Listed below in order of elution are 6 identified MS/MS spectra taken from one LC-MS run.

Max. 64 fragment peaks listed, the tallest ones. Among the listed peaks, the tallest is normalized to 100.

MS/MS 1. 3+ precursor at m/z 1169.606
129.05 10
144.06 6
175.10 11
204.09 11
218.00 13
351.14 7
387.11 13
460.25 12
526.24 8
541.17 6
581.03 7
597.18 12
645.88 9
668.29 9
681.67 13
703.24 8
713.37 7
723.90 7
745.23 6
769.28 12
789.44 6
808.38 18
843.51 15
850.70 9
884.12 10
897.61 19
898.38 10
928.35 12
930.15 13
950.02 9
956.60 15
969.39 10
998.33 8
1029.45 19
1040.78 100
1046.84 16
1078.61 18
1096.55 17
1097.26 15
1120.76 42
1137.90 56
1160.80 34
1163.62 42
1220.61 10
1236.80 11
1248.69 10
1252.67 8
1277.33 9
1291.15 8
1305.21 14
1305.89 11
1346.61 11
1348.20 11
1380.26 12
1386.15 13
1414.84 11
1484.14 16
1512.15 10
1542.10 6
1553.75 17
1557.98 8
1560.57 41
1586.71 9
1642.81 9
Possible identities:
1) KEEPPGGSDHSGARPIPGPPKPSGPGLGSLASSSVAK via the M+1 peak (highly likely, 90%)
Intensity explained: 36%
From protein: APC membrane recruitment protein 2 (Amer2, Q8CCJ4)
Neutral mass: 3505.796 Da (M+1 peak)
Labelled peaks: y(34)+++ at 1040.78; precursor-H2O+++ at 1163.62; y(34)++ at 1560.57; y(20)++ at 897.61; b(16)++ at 808.38; b(21)++ at 1046.84; y(28)++ at 1305.21; b(3) at 387.11; y(2) at 218.00; y(27)++ at 1236.80; y(16) at 1414.84; y(1)-H2O at 129.05; y(33)++ at 1512.15; b(34)-NH3++ or b(34)-H2O++ at 1586.71; b(14)++ at 703.24; y(8)-NH3 at 745.23

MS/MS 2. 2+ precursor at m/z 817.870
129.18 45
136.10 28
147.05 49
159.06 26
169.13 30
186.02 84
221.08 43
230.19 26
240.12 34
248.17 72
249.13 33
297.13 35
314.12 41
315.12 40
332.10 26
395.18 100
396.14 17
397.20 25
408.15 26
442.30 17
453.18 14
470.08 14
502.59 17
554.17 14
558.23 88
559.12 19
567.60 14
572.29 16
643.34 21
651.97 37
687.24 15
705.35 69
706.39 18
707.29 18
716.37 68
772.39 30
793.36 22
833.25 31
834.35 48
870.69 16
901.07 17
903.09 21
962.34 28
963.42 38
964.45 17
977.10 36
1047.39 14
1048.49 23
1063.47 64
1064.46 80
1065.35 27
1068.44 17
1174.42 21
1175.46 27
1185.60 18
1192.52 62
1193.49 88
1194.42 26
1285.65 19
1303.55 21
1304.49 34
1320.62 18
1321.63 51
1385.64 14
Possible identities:
1) ANQQETEQ(+0.98)FYFTK (highly likely, 90%)
Intensity explained: 53%
From protein: SLIT-ROBO Rho GTPase-activating protein 2 (Srgap2, Q91Z67)
Neutral mass: 1633.725 Da
Labelled peaks: y(3) at 395.18; y(9) at 1193.49; y(4) at 558.23; b(2) at 186.02; y(8) at 1064.46; y(2) at 248.17; y(5) at 705.35; y(10) at 1321.63; y(1) at 147.05; y(6) at 834.35; b(3) at 314.12; y(7) at 963.42; b(3)-NH3 at 297.13; b(2)-NH3 at 169.13; Y immonium at 136.10; y(8) iso1 at 1065.35; y(9)-H2O at 1175.46; y(9) iso1 at 1194.42; y(2)-H2O at 230.19; y(10)-H2O at 1303.55; y(4) iso1 at 559.12; y(5) iso1 at 706.39; y(7) iso1 at 964.45; y(3) iso1 at 396.14; b(4) at 442.30; y(5)-H2O at 687.24; y(8)-NH3 at 1047.39; b(5)-NH3 at 554.17

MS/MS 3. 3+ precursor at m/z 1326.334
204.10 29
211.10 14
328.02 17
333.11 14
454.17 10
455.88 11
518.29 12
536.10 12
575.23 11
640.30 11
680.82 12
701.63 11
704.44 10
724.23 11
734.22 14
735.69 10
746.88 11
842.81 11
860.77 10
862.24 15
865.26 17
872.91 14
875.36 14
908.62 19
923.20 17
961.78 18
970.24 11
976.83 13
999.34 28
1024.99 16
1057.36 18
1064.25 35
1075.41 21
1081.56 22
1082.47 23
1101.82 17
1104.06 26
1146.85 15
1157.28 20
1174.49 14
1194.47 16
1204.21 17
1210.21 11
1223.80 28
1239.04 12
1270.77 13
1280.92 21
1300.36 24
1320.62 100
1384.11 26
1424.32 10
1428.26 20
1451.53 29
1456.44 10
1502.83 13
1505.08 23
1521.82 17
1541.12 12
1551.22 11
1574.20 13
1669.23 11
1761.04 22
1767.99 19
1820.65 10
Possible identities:
1) LTRQPTAEGSGSDTHSVESLTAQNLSLHSGTATPPLTGR via the M+2 peak (highly likely, 90%)
Intensity explained: 14%
Neutral mass: 3975.980 Da (M+2 peak)
Labelled peaks: y(32)-H2O+++ or y(32)-NH3+++ at 1064.25; b(11)-NH3 at 1081.56; y(19)++ at 961.78; y(11) at 1057.36; y(12) at 1194.47; y(3) at 333.11; y(24)-H2O++ at 1210.21; b(14)++ at 701.63; y(6) at 640.30

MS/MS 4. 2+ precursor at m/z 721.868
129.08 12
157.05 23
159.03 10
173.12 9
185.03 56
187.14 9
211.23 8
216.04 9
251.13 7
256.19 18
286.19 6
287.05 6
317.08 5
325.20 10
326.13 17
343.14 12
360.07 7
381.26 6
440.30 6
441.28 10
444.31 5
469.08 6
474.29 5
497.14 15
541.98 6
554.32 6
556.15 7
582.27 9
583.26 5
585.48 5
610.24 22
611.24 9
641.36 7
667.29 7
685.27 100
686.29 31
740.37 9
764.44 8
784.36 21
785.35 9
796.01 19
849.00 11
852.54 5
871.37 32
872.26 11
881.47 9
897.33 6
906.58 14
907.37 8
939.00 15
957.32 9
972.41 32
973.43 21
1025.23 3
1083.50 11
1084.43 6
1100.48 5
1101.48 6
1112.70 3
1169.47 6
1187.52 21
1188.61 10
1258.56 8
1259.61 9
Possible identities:
1) LAASQTSVPFDHLG (almost certain, 99%)
Intensity explained: 60%
Neutral mass: 1441.721 Da
Labelled peaks: y(6) at 685.27; b(2) at 185.03; y(8) at 871.37; y(9) at 972.41; y(6) iso1 at 686.29; a(2) at 157.05; y(9) iso1 at 973.43; y(11) at 1187.52; y(7) at 784.36; b(3) at 256.19; y(3) at 326.13; b(4) at 343.14; y(10)-NH3 at 1083.50; y(8) iso1 at 872.26; y(11) iso1 at 1188.61; b(4)-H2O at 325.20; y(4) at 441.28; b(8)-H2O at 740.37; y(7) iso1 at 785.35; y(12) at 1258.56; y(6)-H2O at 667.29; b(7)-H2O at 641.36; y(10)-NH3 iso1 at 1084.43; b(6)-H2O at 554.32; y(11)-H2O at 1169.47

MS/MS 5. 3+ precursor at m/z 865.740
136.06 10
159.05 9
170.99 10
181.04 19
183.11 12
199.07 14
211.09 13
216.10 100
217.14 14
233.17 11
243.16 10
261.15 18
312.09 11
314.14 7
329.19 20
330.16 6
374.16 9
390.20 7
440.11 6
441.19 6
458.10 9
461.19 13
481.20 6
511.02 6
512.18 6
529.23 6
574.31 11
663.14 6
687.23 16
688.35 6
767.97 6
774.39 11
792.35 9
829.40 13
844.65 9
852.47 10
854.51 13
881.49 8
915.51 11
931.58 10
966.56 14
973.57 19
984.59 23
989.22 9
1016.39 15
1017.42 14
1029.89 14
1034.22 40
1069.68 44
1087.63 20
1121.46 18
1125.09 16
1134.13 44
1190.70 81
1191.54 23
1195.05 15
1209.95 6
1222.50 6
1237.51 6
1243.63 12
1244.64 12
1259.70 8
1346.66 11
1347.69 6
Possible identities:
1) SQLEAVFLRDWESPYSHDLDTS (almost certain, 99%)
Intensity explained: 55%
From protein: 5'-3' exonuclease PLD3 (Pld3, O35405)
Neutral mass: 2594.198 Da
Labelled peaks: b(2) at 216.10; y(20)++ at 1190.70; y(19)++ at 1134.13; y(18)++ at 1069.68; y(17)++ at 1034.22; y(16)++ at 984.59; b(3) at 329.19; y(10) at 1121.46; y(6) at 687.23; y(19)-H2O++ at 1125.09; y(9)-H2O at 1016.39; b(20)++ at 1195.05; b(2)-NH3 at 199.07; y(14)++ at 854.51; y(7) at 774.39; b(3)-NH3 at 312.09; Y immonium at 136.06; b(4) at 458.10; W immonium at 159.05; b(5)-NH3 at 512.18; b(5) at 529.23; b(4)-H2O at 440.11; y(6) iso1 at 688.35

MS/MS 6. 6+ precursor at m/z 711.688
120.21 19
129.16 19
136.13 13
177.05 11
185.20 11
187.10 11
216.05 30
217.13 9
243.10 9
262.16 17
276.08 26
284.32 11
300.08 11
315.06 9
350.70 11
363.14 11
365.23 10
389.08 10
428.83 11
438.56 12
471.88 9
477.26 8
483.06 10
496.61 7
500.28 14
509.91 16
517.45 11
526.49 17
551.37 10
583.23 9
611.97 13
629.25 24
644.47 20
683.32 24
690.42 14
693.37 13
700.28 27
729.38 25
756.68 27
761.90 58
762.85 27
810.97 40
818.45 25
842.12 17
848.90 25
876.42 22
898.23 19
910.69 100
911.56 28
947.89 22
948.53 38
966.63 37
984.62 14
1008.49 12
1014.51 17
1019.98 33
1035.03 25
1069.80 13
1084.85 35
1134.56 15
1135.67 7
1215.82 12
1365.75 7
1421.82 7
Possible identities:
1) QENQEAVGGFFSQIGELYVVHHLWAYKDLQSREETR via the M+1 peak (almost certain, 98%)
Intensity explained: 46%
From protein: Protein NipSnap homolog 1 (Nipsnap1, O55125)
Neutral mass: 4264.084 Da (M+1 peak)
Labelled peaks: y(22)+++ at 910.69; y(19)+++ at 810.97; y(23)+++ at 948.53; y(15)++ at 966.63; y(17)++ at 1084.85; y(25)+++ at 1019.98; b(6) at 700.28; y(18)+++ at 756.68; y(2) at 276.08; y(16)++ at 1035.03; b(5) at 629.25; b(6)-NH3 at 683.32; F immonium at 120.21; y(14)++ at 898.23; y(8)++ at 509.91; y(18)++ at 1134.56; b(4) at 500.28; y(5) at 690.42; Y immonium at 136.13; y(19)++ at 1215.82; y(23)++ at 1421.82

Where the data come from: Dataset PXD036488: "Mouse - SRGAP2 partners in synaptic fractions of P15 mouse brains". Species: Mus musculus. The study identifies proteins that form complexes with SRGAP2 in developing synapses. Recorded for this sample: strain: Swiss; material: brain synaptic membrane fraction; time: postnatal day 15; extract: co-immunoprecipitation, on-bead tryptic digest. The digestion used trypsin. How were the spectra acquired? On Orbitrap Fusion, using HCD. MS2 resolution: low (0.5 m/z tolerance).